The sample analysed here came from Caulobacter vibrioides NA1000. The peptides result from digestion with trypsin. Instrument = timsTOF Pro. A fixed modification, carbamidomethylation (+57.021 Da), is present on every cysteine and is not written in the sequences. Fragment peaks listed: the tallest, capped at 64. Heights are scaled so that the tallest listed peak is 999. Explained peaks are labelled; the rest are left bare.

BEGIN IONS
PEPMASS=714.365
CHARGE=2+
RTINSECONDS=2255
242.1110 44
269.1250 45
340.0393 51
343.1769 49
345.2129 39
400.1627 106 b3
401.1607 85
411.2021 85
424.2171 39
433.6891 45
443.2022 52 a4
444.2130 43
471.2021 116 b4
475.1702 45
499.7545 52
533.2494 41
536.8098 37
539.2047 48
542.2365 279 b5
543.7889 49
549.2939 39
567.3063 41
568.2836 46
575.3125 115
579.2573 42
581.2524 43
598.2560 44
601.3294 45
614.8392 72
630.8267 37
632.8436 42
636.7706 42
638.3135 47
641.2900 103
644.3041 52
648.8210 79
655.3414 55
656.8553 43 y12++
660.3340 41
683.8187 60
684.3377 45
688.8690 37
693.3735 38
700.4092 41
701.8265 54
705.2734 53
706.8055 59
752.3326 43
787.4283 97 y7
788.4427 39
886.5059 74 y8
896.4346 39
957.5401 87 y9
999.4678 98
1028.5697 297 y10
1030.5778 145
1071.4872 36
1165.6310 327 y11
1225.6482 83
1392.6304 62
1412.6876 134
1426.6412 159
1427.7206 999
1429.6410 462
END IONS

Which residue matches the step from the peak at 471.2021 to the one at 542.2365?
A difference of 71.0344 is observed; it matches alanine (A), residue mass 71.0371.

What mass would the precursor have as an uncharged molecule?
It comes to 1426.715 Da, via (m/z − 1.00728) × 2.

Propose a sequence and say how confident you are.
- DFHAAVGEIAELR	0.99